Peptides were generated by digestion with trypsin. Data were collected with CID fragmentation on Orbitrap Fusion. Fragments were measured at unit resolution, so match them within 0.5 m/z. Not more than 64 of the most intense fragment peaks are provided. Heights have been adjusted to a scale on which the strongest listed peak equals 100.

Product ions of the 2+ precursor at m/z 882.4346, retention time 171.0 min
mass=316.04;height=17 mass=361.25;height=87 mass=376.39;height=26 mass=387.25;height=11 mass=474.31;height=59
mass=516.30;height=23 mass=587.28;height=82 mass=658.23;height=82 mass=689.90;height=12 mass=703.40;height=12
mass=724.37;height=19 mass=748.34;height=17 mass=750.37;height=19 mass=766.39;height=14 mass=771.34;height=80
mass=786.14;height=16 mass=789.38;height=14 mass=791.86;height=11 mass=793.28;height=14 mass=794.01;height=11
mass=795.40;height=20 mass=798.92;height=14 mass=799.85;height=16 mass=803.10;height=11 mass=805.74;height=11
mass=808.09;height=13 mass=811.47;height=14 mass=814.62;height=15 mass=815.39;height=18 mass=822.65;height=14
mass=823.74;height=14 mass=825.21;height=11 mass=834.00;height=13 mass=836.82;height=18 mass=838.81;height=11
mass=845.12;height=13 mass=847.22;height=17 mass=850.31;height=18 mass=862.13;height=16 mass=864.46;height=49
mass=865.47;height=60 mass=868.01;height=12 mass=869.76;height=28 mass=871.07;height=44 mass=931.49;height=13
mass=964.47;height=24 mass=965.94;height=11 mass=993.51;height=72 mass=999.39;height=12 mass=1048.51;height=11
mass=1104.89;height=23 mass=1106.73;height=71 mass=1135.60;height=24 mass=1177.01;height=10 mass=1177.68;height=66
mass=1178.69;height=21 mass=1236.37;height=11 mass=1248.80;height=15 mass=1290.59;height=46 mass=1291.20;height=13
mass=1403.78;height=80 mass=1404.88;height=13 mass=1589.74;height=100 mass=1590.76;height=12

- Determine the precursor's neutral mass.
  1762.855 Da, from (m/z − 1.00728) × 2.

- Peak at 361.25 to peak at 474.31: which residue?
  The two peaks differ by 113.06; this matches leucine or isoleucine (L/I), residue mass 113.08.

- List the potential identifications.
  [Acetyl]-SADAEAAIQDYLLWR (firm, 99%)

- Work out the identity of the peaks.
  - b3, 316.04
- y2, 361.25
- b4, 387.25
- y3, 474.31
- b5, 516.30
- b6, 587.28
- b7, 658.23
- y5, 750.37
- b8, 771.34
- y6, 865.47
- y7, 993.51
- y8, 1106.73
- y9, 1177.68
- y9+i, 1178.69
- y10, 1248.80
- b12, 1290.59
- b13, 1403.78
- b13+i, 1404.88
- b14, 1589.74
- b14+i, 1590.76

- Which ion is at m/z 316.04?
  Ion b3 is the peak at m/z 316.04: the first 3 residues (SAD), charge 1+.

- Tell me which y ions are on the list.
  y2, y3, y5, y6, y7, y8, y9 and y10.